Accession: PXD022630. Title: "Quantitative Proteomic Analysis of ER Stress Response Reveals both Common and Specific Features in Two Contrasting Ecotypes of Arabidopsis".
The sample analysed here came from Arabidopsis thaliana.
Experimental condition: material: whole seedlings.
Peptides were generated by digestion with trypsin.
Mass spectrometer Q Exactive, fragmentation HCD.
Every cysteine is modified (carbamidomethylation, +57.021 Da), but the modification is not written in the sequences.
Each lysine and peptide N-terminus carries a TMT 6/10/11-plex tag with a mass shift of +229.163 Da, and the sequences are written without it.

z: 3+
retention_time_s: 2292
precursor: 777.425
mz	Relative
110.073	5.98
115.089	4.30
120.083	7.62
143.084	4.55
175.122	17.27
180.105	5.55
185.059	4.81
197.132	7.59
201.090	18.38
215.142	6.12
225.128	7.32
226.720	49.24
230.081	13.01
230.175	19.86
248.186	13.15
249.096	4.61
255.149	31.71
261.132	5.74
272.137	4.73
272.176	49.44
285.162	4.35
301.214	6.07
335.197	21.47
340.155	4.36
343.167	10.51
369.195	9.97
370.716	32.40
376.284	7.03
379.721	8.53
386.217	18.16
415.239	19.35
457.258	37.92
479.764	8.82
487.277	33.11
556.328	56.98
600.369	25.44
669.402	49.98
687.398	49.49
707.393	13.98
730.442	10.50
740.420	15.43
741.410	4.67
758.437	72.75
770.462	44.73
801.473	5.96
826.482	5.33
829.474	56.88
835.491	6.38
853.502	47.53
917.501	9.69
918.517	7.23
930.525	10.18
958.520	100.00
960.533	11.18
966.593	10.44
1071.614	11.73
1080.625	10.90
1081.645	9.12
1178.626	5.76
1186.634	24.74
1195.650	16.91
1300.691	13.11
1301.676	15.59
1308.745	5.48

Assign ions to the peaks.
175.12 y(1); 272.18 y(2); 386.22 y(3); 457.26 y(4); 556.33 y(5); 770.46 y(7); 917.50 y(8); 301.21 b(1); 487.28 b(3); 600.37 b(4); 687.40 b(5); 758.44 b(6); 829.47 b(7); 958.52 b(8); 1071.61 b(9); 1186.63 b(10); 1300.69 b(11); 255.15 y(2)-NH3; 369.20 y(3)-NH3; 853.50 y(8)-CH4SO; 966.59 y(9)-CH4SO; 1080.63 y(10)-CH4SO; 1195.65 y(11)-CH4SO; 1308.75 y(12)-CH4SO; 740.42 b(6)-H2O; 730.44 a(6); 801.47 a(7); 930.53 a(8); 115.09 int. AA-CO; 143.08 int. AA; 197.13 int. TI-H2O; 201.09 int. AE; 215.14 int. TI; 230.08 int. DN; 249.10 int. M(ox)T; 261.13 int. LM(ox); 285.16 int. VAN; 343.17 int. IDN; 230.18 tag ion; 918.52 y(8) M+1; 1081.65 y(10)-CH4SO M+1; 1301.68 b(11) M+1

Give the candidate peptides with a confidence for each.
AGELSAAEIDNLM(ox)TIVANPR
Match probability: 0.99

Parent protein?
Small ribosomal subunit protein uS13z/uS13y/uS13x (RPS18A, P34788), residues 56 to 75; the same sequence is also encoded elsewhere (other genes: 2).